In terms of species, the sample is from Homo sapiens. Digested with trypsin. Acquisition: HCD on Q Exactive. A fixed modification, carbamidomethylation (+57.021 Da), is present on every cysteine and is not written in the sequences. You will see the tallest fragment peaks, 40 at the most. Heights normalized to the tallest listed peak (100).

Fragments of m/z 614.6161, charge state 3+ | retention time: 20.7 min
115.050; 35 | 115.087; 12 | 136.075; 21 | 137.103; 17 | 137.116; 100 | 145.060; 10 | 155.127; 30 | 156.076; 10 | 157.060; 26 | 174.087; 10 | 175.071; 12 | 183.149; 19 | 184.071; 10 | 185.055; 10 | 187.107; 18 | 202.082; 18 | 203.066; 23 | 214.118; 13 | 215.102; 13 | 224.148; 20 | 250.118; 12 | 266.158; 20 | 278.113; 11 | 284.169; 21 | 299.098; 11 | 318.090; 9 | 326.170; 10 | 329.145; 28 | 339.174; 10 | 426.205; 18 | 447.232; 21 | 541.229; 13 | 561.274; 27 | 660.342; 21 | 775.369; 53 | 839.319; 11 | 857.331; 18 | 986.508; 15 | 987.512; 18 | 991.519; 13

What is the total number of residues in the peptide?
The peptide is 17 residues long.

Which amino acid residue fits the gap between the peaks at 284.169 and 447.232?
The step is 163.063; tyrosine (Y) has residue mass 163.063 and matches it.

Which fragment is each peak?
155.127 [y1], 284.169 [y2], 447.232 [y3], 561.274 [y4], 660.342 [y5], 775.369 [y6], 115.050 [b2], 202.082 [b3], 857.331 [b9], 137.116 [y1-H2O], 266.158 [y2-H2O], 184.071 [b3-H2O], 299.098 [b4-H2O], 839.319 [b9-H2O], 174.087 [a3], 145.060 [int(GS)], 157.060 [int(SS-H2O)], 175.071 [int(SS)], 185.055 [int(SD-H2O)], 187.107 [int(DV-CO)], 203.066 [int(SD)], 214.118 [int(VN)], 215.102 [int(DV)], 224.148 [int(SK[Label:13C(6)15N(2)])], 250.118 [int(NY-CO)], 278.113 [int(NY)], 318.090 [int(SDD)], 326.170 [int(DPI)], 329.145 [int(DVN)], 339.174 [int(SK[Label:13C(6)15N(2)]D)], 426.205 [int(DSSK[Label:13C(6)15N(2)])], 136.075 [imm Y]

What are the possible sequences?
- GGSDDSSK[Label:13C(6)15N(2)]DPIDVNYEK[Label:13C(6)15N(2)] (confidence 99%)